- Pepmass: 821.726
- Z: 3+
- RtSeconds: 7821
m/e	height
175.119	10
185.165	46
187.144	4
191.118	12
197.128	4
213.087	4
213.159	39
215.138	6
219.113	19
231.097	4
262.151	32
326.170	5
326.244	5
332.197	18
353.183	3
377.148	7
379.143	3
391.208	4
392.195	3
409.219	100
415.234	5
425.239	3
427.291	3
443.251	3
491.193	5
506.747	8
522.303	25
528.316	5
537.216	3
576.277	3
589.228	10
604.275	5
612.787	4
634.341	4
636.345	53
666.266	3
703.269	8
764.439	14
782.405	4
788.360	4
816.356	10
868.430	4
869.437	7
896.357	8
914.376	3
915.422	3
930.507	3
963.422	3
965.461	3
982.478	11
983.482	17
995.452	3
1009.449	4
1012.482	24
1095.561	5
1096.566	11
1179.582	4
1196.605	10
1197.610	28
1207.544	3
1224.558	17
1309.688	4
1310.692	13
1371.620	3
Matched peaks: 175.119 y(1) +R; 262.151 y(2) +S; 409.219 y(3) +F; 522.303 y(4) +I; 636.345 y(5) +N; 764.439 y(6) +K; 1012.482 y(8) +PC(triox); 506.747 y(8)²⁺; 1224.558 y(10) +PD; 612.787 y(10)²⁺; 213.159 b(2) +IV; 326.244 b(3) +I; 427.291 b(4) +T; 391.208 y(3)-H2O; 392.195 y(3)-NH3; 995.452 y(8)-NH3; 1207.544 y(10)-NH3; 604.275 y(10)-NH3²⁺; 185.165 a(2); 187.144 int IT-CO; 191.118 int AF-CO; 197.128 int IT-H2O; 213.087 int PD; 215.138 int IT; 219.113 int AF; 231.097 int TE; 377.148 int PC(triox)K; 379.143 int C(cam)AF; 443.251 int VITE; 491.193 int PC(triox)KN; 589.228 int PDPC(triox)K; 703.269 int PDPC(triox)KN
Leading candidate: IVITEFGTC(cam)AFPDPC(triox)KNIFSR
Est. probability: 85%
Lower-ranked matches: anything else 15%
Molecular formula: C109H167N27O34S2
Theoretical neutral mass: 2462.1610 Da
Intensity explained: 69%
Backbone bonds with an ion: 11 of 20
Source protein: Retinoid isomerohydrolase (RPE65, Q16518)
Location: 98-118
Taxon: Homo sapiens
Order not fixed by the main ion series: I1-V2, E5-F11, P12-D13, P14-C15

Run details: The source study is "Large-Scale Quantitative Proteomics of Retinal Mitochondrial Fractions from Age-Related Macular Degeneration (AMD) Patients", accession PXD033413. Taxonomy: Homo sapiens. Digestion: trypsin. Mass spectrometer used: Orbitrap Fusion Lumos.